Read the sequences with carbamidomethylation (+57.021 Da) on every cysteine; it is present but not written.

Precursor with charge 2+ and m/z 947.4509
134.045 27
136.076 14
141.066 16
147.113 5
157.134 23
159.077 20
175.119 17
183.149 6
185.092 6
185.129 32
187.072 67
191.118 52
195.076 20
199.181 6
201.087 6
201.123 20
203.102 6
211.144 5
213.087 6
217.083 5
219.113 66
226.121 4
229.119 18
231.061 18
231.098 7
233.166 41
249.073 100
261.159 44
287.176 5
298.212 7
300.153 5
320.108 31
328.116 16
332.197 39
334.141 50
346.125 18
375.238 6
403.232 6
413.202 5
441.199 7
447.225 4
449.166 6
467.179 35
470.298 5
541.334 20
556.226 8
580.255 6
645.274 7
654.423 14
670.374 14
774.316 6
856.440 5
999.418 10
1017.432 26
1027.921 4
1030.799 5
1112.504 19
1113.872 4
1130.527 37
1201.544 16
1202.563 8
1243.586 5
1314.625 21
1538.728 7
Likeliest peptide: ETDLDAEKDIIALFADD
Posterior probability: 0.99
Molecular formula: C82H128N18O33; Calculated mass: 1892.8891 Da; Cleavages seen: 11 of 16; Protein: Cysteine protease (SMACR_08321, A0A8S8ZN70); Position in protein: 260-276; Organism: Sordaria macrospora; Cleavage: one end was not made by the enzyme
Interpreted peaks:
134.045 27 y1+
136.076 14 unassigned
141.066 16 unassigned
147.113 5 unassigned
157.134 23 unassigned
159.077 20 unassigned
175.119 17 unassigned
183.149 6 unassigned
185.092 6 unassigned
185.129 32 unassigned
187.072 67 unassigned
191.118 52 unassigned
195.076 20 unassigned
199.181 6 unassigned
201.087 6 unassigned
201.123 20 unassigned
203.102 6 a2+
211.144 5 unassigned
213.087 6 b2-H2O+
217.083 5 unassigned
219.113 66 unassigned
226.121 4 unassigned
229.119 18 unassigned
231.061 18 y2-H2O+
231.098 7 b2+
233.166 41 unassigned
249.073 100 y2+
261.159 44 unassigned
287.176 5 unassigned
298.212 7 int(IIA)
300.153 5 int(LDA)
320.108 31 y3+
328.116 16 b3-H2O+
332.197 39 int(ALF)
334.141 50 int(FAD)
346.125 18 b3+
375.238 6 unassigned
403.232 6 int(ALFA)
413.202 5 unassigned
441.199 7 b4-H2O+
447.225 4 int(LFAD)
449.166 6 y4-H2O+
467.179 35 y4+
470.298 5 int(KDII)
541.334 20 unassigned
556.226 8 b5-H2O+
580.255 6 y5+
645.274 7 b6+
654.423 14 unassigned
670.374 14 unassigned
774.316 6 b7+
856.440 5 unassigned
999.418 10 b9-H2O+
1017.432 26 b9+
1027.921 4 unassigned
1030.799 5 unassigned
1112.504 19 b10-H2O+
1113.872 4 unassigned
1130.527 37 b10+
1201.544 16 unassigned
1202.563 8 unassigned
1243.586 5 unassigned
1314.625 21 unassigned
1538.728 7 unassigned

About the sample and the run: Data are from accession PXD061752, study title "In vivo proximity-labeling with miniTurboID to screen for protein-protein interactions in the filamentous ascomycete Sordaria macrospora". The origin of the sample is Sordaria macrospora. Experimental condition: material: mycelium, biotin affinity-enriched proteins; medium: Biomalt maize medium. Proteolytic enzyme: trypsin. The measurements were made on Q Exactive HF. Where isotope peaks gave a fragment's charge, it was converted to its singly charged m/z.